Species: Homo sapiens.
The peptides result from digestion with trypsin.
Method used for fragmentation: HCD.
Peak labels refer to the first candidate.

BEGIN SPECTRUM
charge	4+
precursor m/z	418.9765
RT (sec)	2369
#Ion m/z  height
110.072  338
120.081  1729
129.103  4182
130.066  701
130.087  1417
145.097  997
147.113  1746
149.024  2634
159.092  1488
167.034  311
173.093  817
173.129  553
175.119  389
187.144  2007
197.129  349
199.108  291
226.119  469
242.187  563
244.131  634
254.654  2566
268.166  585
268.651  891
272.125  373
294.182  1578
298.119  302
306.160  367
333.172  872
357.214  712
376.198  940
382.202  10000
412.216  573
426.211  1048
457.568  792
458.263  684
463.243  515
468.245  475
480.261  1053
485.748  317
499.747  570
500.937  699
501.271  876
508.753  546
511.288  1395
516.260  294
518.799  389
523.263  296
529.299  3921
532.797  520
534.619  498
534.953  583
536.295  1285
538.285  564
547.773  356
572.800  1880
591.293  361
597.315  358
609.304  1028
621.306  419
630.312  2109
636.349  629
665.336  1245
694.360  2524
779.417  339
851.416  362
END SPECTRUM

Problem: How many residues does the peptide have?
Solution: Length: 13 residues.

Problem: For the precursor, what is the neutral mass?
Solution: 1671.877 Da, which is the difference m/z − 1.00728 multiplied by 4.

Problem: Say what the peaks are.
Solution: 147.113 [y1 +K], 294.182 [y2 +F], 480.261 [y3 +W], 609.304 [y4 +E], 516.260 [y7^2 +REH], 572.800 [y8^2 +I], 382.202 [y8^3], 630.312 [y9^2 +D], 694.360 [y10^2 +K], 463.243 [y10^3], 500.937 [y11^3 +I], 534.619 [y12^3 +T], 173.093 [b2 +AT], 529.299 [b5 +IKD], 532.797 [b9^2], 597.315 [b10^2 +E], 129.103 [y1-H2O], 130.087 [y1-NH3], 591.293 [y4-H2O], 621.306 [y9-H2O^2], 268.166 [b3-H2O], 511.288 [b5-H2O], 145.097 [a2], 242.187 [int. IK], 244.131 [int. KD], 357.214 [int. IKD], 458.263 [int. TIKD], 536.295 [int. IREH], 110.072 [imm H], 120.081 [imm F], 159.092 [imm W], 501.271 [y11^3 isotope], 534.953 [y12^3 isotope]

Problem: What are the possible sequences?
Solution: ATIKDIREHEWFK (confidence 99%)

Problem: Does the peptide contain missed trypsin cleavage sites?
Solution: 2 altogether: after K4 and R7.

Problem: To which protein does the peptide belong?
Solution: 5'-AMP-activated protein kinase catalytic subunit alpha-2 (PRKAA2, P54646), residues 257 to 269; number of other genes with the same peptide: 1.

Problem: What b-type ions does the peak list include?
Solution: b2, b5, b9 and b10.